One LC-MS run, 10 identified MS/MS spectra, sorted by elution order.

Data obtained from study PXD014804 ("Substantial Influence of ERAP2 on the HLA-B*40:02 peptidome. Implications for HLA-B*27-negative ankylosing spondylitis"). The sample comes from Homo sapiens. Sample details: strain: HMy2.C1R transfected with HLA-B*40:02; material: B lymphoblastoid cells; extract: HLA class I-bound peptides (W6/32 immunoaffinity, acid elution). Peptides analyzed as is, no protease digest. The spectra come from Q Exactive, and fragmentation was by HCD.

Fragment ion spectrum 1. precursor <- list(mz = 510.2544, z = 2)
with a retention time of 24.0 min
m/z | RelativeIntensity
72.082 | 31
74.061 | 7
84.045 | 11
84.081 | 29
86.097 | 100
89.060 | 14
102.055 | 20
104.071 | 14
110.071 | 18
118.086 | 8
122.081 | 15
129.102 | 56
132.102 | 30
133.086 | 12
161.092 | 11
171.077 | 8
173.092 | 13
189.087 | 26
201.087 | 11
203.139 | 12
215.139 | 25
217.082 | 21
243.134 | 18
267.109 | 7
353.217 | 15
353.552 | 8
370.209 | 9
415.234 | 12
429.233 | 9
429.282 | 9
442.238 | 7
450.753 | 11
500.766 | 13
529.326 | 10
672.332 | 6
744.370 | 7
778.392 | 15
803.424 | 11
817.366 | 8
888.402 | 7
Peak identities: y1 (132.102) | y2 (203.139) | y7 (803.424) | b2 (217.082) | b7 (817.366) | b8 (888.402) | a2 (189.087) | T immonium (74.061) | E-H2O immonium (84.045) | K-NH3 immonium (84.081) | L/I immonium (86.097) | E immonium (102.055)
Suggested sequence: SENTKQEAI
Conf.: fairly high, 90%
Could also be: none
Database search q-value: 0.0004; Source protein: Rab GTPase-binding effector protein 1 (RABEP1, Q15276); Order not shown by the fragments: S1-E2, N3-E7

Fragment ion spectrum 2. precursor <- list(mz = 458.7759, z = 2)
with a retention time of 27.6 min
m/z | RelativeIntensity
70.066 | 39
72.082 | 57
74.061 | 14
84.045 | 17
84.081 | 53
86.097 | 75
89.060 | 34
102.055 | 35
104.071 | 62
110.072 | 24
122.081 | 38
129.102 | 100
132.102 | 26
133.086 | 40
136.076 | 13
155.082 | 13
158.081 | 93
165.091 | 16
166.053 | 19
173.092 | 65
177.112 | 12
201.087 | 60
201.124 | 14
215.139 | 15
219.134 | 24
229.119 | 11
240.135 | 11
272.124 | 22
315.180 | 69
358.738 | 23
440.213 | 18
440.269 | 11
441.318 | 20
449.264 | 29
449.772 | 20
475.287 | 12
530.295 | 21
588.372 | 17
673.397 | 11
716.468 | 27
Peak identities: y1 (132.102) | y2 (219.134) | y4 (475.287) | y5 (588.372) | y6 (716.468) | y6(2+) (358.738) | b2 (201.087) | y2-H2O (201.124) | a2 (173.092) | p-H2O(2+) (449.772) | E-H2O immonium (84.045) | K-NH3 immonium (84.081) | L/I immonium (86.097) | E immonium (102.055)
Suggested sequence: AEKLKQSL
Conf.: high, 99%
Could also be: none
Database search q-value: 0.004; Source protein: Large ribosomal subunit protein eL38 (RPL38, P63173); Order not shown by the fragments: A1-E2, K5-Q6

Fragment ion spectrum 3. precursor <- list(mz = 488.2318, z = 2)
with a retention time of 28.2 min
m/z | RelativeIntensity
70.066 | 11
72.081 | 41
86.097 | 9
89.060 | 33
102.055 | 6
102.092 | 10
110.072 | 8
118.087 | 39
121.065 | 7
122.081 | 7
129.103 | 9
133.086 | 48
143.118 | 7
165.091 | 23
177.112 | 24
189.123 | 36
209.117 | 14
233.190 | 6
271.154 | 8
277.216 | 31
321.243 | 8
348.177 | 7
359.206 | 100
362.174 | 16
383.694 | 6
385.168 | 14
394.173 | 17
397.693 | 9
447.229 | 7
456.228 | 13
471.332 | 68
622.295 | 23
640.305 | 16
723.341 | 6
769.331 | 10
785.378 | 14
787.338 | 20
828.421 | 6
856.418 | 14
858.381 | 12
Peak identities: y1 (118.087) | y2 (189.123) | b6 (640.305) | b7 (787.338) | b7(2+) (394.173) | b8 (858.381) | b6-H2O (622.295) | b7-CH4SO (723.341) | b7-H2O (769.331) | b7-H2O(2+) (385.168) | a1 (102.055) | P immonium (70.066) | V immonium (72.081)
Suggested sequence: EERGPAM[Oxidation]AV
Conf.: fairly high, 90%
Could also be: none
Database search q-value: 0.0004; Source protein: Peroxisomal leader peptide-processing protease (TYSND1, Q2T9J0); Order not shown by the fragments: E1-A6

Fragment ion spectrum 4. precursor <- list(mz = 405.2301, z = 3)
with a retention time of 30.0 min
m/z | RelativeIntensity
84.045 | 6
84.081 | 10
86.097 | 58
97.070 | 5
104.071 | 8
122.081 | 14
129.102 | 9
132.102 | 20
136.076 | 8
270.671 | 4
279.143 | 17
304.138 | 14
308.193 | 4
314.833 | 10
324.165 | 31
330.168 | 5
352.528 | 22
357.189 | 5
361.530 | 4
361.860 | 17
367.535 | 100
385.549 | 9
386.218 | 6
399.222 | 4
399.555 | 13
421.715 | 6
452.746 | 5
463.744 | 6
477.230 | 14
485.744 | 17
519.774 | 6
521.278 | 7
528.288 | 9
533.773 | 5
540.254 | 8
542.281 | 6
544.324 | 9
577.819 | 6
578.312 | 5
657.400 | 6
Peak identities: y1 (132.102) | y5 (544.324) | y6 (657.400) | b4(2+) (279.143) | b8(2+) (463.744) | b4-NH3 (540.254) | p-H2O(3+) (399.222) | p-NH3(3+) (399.555) | E-H2O immonium (84.045) | L/I immonium (86.097)
Suggested sequence: RERDLGAQRL
Conf.: fairly high, 90%
Could also be: none
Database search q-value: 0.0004; Source protein: Coiled-coil domain-containing protein 88B (CCDC88B, A6NC98); Order not shown by the fragments: R1-D4, G6-Q8

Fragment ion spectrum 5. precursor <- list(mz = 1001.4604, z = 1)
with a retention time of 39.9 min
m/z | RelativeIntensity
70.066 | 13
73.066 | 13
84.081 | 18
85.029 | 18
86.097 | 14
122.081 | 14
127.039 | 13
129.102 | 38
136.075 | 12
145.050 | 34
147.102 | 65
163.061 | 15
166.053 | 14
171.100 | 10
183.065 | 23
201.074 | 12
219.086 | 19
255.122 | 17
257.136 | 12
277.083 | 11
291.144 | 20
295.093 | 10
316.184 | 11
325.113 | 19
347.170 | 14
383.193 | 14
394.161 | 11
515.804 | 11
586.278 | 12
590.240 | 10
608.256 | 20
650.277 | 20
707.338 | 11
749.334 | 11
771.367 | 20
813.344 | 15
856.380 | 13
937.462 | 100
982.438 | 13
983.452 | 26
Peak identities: y7 (771.367) | b6 (650.277) | b7 (813.344) | p-CH4SO (937.462) | p-H2O (983.452) | K-NH3 immonium (84.081) | L/I immonium (86.097) | Y immonium (136.075)
Suggested sequence: TEKSGM[Oxidation]YGI
Conf.: fairly high, 90%
Could also be: none
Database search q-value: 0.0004; Source protein: Protein CEBPZOS (CEBPZOS, A8MTT3); Order not shown by the fragments: T1-E2, K3-M6, G8-I9

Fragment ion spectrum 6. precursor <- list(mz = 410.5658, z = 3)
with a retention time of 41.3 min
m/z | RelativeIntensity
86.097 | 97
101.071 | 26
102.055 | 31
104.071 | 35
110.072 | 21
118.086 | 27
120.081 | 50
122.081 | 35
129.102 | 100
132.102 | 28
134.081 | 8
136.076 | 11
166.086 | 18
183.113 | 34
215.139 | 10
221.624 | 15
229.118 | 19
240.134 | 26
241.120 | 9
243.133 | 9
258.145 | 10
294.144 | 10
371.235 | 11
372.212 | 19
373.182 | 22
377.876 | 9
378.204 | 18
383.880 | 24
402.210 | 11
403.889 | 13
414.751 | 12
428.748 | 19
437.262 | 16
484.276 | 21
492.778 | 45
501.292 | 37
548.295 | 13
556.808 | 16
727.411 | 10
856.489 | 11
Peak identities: y1 (118.086) | b2 (258.145) | b7 (856.489) | b7(2+) (428.748) | b8(2+) (492.778) | b9(2+) (556.808) | y2-NH3 (229.118) | b2-H2O (240.134) | b2-NH3 (241.120) | b9-NH3(2+) (548.295) | ESR internal (373.182) | L/I immonium (86.097) | Q immonium (101.071) | E immonium (102.055)
Suggested sequence: KELESRLQQV
Conf.: high, 99%
Could also be: none
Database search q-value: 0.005; Source protein: rRNA N(6)-adenosine-methyltransferase METTL5 (METTL5, Q9NRN9); Order not shown by the fragments: K1-E2, L3-L7

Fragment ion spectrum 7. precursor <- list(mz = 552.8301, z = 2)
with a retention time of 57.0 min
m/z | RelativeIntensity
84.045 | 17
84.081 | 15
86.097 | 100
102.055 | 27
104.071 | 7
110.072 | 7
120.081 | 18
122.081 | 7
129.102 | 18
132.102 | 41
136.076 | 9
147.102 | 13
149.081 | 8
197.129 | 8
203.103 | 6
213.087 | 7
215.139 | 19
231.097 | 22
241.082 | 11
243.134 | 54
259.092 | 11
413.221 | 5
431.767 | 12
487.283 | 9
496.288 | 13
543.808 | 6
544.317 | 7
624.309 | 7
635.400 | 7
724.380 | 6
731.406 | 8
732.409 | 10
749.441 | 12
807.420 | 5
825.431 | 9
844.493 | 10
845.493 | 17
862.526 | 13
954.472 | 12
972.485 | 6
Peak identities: y1 (132.102) | y5 (635.400) | y6 (749.441) | y7 (862.526) | y7(2+) (431.767) | y8(2+) (496.288) | b2 (243.134) | b8(2+) (487.283) | y6-NH3 (732.409) | y7-NH3 (845.493) | a2 (215.139) | p-NH3(2+) (544.317) | E-H2O immonium (84.045) | L/I immonium (86.097) | E immonium (102.055) | H immonium (110.072)
Suggested sequence: IEINHRPLL
Conf.: high, 99%
Could also be: none
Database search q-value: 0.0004; Source protein: Outer kinetochore KNL1 complex subunit KNL1 (KNL1, Q8NG31); Order not shown by the fragments: H5-L8

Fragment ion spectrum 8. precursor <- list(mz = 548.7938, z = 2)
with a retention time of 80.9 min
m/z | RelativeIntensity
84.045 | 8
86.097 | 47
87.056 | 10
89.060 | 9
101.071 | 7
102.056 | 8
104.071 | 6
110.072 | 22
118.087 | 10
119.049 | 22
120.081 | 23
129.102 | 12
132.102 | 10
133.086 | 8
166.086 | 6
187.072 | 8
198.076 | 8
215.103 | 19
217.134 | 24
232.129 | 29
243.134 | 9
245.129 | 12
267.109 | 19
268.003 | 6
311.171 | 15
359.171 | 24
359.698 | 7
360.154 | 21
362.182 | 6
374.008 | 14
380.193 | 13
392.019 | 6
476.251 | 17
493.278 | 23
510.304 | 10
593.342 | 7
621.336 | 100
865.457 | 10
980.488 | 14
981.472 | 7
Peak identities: y1 (118.087) | y2 (232.129) | y4 (476.251) | b2 (267.109) | b3 (380.193) | b4 (493.278) | b5 (621.336) | b5(2+) (311.171) | b6(2+) (359.698) | b7 (865.457) | y2-NH3 (215.103) | b3-H2O (362.182) | a5 (593.342) | PF-CO internal (217.134) | EL internal (243.134) | PF internal (245.129) | PFN internal (359.171) | E-H2O immonium (84.045) | L/I immonium (86.097) | N immonium (87.056) | Q immonium (101.071) | E immonium (102.056) | H immonium (110.072) | F immonium (120.081)
Suggested sequence: HELLQPFNV
Conf.: high, 99%
Could also be: none
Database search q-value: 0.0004; Source protein: Proliferation-associated protein 2G4 (PA2G4, Q9UQ80); Order not shown by the fragments: H1-E2

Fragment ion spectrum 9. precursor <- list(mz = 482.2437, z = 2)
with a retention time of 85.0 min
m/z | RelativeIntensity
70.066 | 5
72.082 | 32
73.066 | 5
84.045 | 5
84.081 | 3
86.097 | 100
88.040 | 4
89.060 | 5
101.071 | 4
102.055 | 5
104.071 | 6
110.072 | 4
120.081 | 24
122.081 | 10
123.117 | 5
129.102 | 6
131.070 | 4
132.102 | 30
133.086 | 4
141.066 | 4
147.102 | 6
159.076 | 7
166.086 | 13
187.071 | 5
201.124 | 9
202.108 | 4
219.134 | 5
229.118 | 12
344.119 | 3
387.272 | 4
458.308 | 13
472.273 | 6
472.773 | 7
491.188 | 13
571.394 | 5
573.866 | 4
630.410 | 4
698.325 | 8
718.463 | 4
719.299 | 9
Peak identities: y1 (132.102) | b2 (229.118) | b7 (719.299) | a2 (201.124) | GGND internal (344.119) | V immonium (72.082) | E-H2O immonium (84.045) | L/I immonium (86.097) | D immonium (88.040) | E immonium (102.055) | F immonium (120.081)
Suggested sequence: VEFGGNDLL
Conf.: fairly high, 90%
Could also be: none
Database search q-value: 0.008; Source protein: E3 ubiquitin-protein ligase UBR4 (UBR4, Q5T4S7); Order not shown by the fragments: V1-E2, F3-D7

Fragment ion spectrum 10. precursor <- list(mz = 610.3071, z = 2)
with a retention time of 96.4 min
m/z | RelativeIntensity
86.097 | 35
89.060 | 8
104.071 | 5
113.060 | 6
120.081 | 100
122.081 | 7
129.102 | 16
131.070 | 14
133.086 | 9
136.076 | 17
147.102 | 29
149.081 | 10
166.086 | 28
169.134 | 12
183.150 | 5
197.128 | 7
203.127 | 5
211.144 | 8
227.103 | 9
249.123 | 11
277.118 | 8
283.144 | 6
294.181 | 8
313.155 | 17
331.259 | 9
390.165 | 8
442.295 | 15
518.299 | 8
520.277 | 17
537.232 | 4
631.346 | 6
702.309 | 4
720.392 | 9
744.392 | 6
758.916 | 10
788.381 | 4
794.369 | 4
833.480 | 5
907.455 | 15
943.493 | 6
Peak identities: y1 (166.086) | y2 (313.155) | y5 (702.309) | y7 (943.493) | b2 (277.118) | b4 (518.299) | b6 (744.392) | b7 (907.455) | a2 (249.123) | LP-CO internal (183.150) | LP internal (211.144) | PE internal (227.103) | PEY internal (390.165) | PEYF internal (537.232) | L/I immonium (86.097) | F immonium (120.081) | Y immonium (136.076)
Suggested sequence: FEKLPEYFF
Conf.: high, 99%
Could also be: none
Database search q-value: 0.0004; Source protein: Fanconi anemia group D2 protein (FANCD2, Q9BXW9); Order not shown by the fragments: F1-E2, K3-L4, P5-E6